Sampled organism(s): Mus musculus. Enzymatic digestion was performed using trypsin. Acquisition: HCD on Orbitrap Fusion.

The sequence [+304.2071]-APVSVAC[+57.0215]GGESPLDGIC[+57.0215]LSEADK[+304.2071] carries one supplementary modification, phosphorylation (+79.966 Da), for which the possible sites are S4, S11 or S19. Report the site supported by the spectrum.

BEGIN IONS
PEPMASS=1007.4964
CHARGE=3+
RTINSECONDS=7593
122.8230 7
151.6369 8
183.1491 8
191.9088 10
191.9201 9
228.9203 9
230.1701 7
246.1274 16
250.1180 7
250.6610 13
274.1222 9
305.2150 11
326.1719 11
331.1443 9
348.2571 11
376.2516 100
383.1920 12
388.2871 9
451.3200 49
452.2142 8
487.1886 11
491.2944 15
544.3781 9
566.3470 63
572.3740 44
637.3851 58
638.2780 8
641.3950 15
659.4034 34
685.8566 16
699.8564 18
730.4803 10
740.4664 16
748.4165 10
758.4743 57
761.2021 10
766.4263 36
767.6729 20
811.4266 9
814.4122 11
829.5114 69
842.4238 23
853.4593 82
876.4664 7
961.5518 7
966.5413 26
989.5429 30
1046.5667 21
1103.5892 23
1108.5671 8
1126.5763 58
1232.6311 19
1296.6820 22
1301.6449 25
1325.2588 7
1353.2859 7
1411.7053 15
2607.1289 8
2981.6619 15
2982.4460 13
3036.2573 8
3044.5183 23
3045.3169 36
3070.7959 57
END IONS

The modified site is S11, giving [+304.2071]-APVSVAC[+57.0215]GGES[+79.9663]PLDGIC[+57.0215]LSEADK[+304.2071]. The site that agrees with b4 at 659.4034, b5 at 758.4743 and b6 at 829.5114 is S11 and not S4. S11, not S19, is consistent with y5 at 853.4593, y6 at 966.5413 and y7 at 1126.5763.

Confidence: 0.99
What each peak is: int. IC[+57.0215]-CO (246.1274), int. IC[+57.0215] (274.1222), cleaved tag (305.2150), int. PLD (326.1719), int. VAC[+57.0215] (331.1443), a1 (348.2571), b1 (376.2516), int. PLDG (383.1920), y1 (451.3200), a3 (544.3781), y2 (566.3470), b3 (572.3740), y3 (637.3851), b4-H2O (641.3950), b4 (659.4034), a5 (730.4803), b5-H2O (740.4664), y4-H2O (748.4165), b5 (758.4743), y4 (766.4263), y12++ (811.4266), b6 (829.5114), y5 (853.4593), a7 (961.5518), y6 (966.5413), b7 (989.5429), b8 (1046.5667), b9 (1103.5892), y7-H2O (1108.5671), y7 (1126.5763), b10 (1232.6311), y9 (1296.6820), b11-H3PO4 (1301.6449), y10 (1411.7053)